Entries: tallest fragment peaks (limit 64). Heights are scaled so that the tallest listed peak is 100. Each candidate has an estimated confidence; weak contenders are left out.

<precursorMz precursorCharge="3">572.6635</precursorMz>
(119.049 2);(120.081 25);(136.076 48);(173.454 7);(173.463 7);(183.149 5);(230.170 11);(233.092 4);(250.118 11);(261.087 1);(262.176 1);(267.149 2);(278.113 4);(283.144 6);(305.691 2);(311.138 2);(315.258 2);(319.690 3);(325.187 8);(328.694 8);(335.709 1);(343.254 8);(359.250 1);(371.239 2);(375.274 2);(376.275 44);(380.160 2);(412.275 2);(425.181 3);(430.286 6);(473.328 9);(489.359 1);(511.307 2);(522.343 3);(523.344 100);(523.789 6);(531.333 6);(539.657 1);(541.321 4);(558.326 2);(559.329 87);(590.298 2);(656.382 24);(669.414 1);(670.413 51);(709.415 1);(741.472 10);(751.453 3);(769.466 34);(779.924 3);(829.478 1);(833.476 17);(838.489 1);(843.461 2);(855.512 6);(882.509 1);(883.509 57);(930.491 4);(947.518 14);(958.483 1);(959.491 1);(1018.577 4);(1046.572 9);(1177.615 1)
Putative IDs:
  (tmt)-ISEPINYFFK(tmt) (prob. 99%)
Formula: C78[13C]8H128N14[15N]2O20
Intensity explained: 87%
Bonds covered: 9 of 9
Source protein: Dynein axonemal heavy chain 8 (DNAH8, Q96JB1)
Organism: Homo sapiens
Neutral mass: 1714.969 Da
Annotated peaks: y(1) 376.275 | y(2) 523.344 | y(2)²⁺ 262.176 | y(3) 670.413 | y(3)²⁺ 335.709 | y(4) 833.476 | y(5) 947.518 | b(1) 343.254 | b(2) 430.286 | b(3) 559.329 | b(4) 656.382 | b(5) 769.466 | b(6) 883.509 | b(7) 1046.572 | y(1)-NH3 359.250 | y(5)-NH3 930.491 | b(2)-H2O 412.275 | b(3)-H2O 541.321 | b(5)-H2O 751.453 | a(1) 315.258 | a(3) 531.333 | a(5) 741.472 | a(6) 855.512 | a(7) 1018.577 | internal-NY-CO 250.118 | internal-NY 278.113 | internal-YF-CO 283.144 | internal-YF 311.138 | internal-PIN 325.187 | internal-NYF 425.181 | immonium F 120.081 | immonium Y 136.076 | cleaved tag 230.170

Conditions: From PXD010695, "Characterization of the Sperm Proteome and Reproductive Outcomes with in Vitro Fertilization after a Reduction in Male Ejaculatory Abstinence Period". Material from Homo sapiens was analysed. Proteins were subjected to digestion with trypsin. Mass spectrometer Orbitrap Fusion, fragmentation HCD.